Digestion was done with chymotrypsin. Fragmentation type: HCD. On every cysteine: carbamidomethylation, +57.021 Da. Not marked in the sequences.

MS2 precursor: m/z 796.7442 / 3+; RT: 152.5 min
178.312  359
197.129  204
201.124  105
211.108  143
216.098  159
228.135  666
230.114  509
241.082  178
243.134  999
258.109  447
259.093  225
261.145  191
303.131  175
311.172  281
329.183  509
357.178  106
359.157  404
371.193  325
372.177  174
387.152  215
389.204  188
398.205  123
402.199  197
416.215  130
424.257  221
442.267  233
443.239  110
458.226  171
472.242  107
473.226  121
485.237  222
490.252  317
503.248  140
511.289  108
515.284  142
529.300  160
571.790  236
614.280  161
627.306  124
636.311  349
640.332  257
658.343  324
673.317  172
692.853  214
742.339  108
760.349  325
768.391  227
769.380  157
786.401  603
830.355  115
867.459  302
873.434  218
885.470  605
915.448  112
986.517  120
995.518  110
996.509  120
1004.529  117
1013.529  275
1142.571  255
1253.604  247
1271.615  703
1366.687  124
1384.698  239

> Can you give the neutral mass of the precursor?
2387.211 Da, where the mass equals 3 times (m/z − 1.00728).

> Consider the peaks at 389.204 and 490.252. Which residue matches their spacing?
Observed difference: 101.048. Matching residue: threonine (T). Residue mass: 101.048.

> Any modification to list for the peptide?
Nope.

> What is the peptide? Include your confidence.
  VQTLSEQVQEELLSSQVTQEL (confidence 0.99)

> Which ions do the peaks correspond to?
243.134  y_2-H2O
1271.615  b_11
228.135  b_2
885.470  b_8
786.401  b_7
329.183  b_3
230.114  int. QT
258.109  int. EQ
359.157  int. TQE
371.193  y_3-H2O
658.343  b_6
490.252  y_4
867.459  b_8-H2O
311.172  b_3-H2O
1013.529  b_9
640.332  b_6-H2O
1142.571  b_10
1253.604  b_11-H2O
1384.698  b_12
442.267  b_4
768.391  b_7-H2O
259.093  int. EE
485.237  int. EQVQ
424.257  b_4-H2O
873.434  y_8-H2O
387.152  int. QEE
402.199  int. SSQV
261.145  y_2
389.204  y_3
241.082  int. EE-H2O
303.131  int. SSQ
372.177  y_3-NH3
458.226  int. LSEQ
529.300  b_5
216.098  int. SQ
769.380  b_7-NH3
211.108  b_2-NH3
416.215  int. LSSQ
1366.687  b_12-H2O
473.226  y_4-NH3
986.517  y_9-H2O
996.509  b_9-NH3
1004.529  y_9
995.518  b_9-H2O
511.289  b_5-H2O
472.242  y_4-H2O
357.178  int. EQV
201.124  int. LS

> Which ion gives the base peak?
That's y_2-H2O at m/z 243.134, in other words the last 2 residues (EL), charge 1+ after loss of water.

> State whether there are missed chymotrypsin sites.
3 (after L4, L12 and L13).